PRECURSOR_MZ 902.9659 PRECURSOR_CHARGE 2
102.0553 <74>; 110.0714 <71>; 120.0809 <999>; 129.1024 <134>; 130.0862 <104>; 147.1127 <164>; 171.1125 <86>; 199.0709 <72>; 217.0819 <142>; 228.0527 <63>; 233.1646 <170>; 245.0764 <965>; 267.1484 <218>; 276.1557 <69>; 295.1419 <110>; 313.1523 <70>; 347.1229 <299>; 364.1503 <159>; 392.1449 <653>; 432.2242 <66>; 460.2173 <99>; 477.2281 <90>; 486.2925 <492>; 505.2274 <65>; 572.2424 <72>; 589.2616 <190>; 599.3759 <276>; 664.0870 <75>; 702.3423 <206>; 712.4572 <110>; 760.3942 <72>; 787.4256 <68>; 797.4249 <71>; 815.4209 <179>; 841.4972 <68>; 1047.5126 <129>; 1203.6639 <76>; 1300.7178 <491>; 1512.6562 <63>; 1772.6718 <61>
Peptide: N(deam)EFIPTNFEILPLEK (strong)
PTMs: deamidation on N1; Chemical formula: C85H129N17O26; Precursor error: -6.8 ppm; Cleavages seen: 10 of 14; Source protein: Insulin-degrading enzyme (IDE, P14735); Protein positions: 528-542; Taxon: Homo sapiens; Residues the ladder does not order: N1-E2, T6-F8, P12-L13
Interpreted peaks:
| m/z | ion |
|---|---|
| 102.0553 | imm E |
| 120.0809 | imm F |
| 129.1024 | y(1)-18 |
| 130.0862 | y(1)-17 |
| 147.1127 | y(1) |
| 217.0819 | a(2) |
| 228.0527 | b(2)-17 |
| 245.0764 | b(2) |
| 276.1557 | y(2) |
| 295.1419 | internal PTN-18 |
| 313.1523 | internal PTN |
| 364.1503 | a(3) |
| 392.1449 | b(3) |
| 460.2173 | internal PTNF |
| 486.2925 | y(4) |
| 505.2274 | b(4) |
| 589.2616 | internal PTNFE |
| 599.3759 | y(5) |
| 702.3423 | internal PTNFEI |
| 712.4572 | y(6) |
| 841.4972 | y(7) |
| 1203.6639 | y(10) |
| 1300.7178 | y(11) |

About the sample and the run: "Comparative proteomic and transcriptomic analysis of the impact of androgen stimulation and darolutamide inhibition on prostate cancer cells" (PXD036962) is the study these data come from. The sample was prepared from Homo sapiens. Sample conditions: strain: VCaP; material: prostate cancer cell line. The proteins were cleaved with trypsin. MS2 spectra: HCD, acquired on Q Exactive Plus.